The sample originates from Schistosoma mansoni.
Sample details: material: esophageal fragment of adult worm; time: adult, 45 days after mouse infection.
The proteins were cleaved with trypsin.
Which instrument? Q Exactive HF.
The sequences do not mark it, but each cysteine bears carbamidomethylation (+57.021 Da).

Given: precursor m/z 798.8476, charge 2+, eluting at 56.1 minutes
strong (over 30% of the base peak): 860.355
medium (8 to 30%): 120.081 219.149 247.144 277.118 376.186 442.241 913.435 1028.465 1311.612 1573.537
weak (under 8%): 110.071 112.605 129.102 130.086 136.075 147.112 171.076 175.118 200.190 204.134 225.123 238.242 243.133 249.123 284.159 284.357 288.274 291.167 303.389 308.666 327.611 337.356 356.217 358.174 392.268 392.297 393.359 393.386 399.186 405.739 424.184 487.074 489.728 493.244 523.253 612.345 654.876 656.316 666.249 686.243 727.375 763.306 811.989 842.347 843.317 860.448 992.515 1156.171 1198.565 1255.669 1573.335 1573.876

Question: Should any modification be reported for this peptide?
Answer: None to report.

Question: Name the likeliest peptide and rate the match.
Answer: VFEFVDPPECSDR 0.90

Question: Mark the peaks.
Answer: [(120.081, "F immonium"), (175.118, "y1"), (219.149, "a2"), (247.144, "b2"), (249.123, "int. FE-CO"), (277.118, "int. FE"), (358.174, "b3-H2O"), (376.186, "b3"), (424.184, "int. FEF"), (523.253, "b4"), (666.249, "y5"), (686.243, "int. PPECSD"), (763.306, "y6"), (842.347, "y7-H2O"), (860.355, "y7"), (913.435, "b8-H2O")]

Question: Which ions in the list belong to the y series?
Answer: y1, y5, y6 and y7.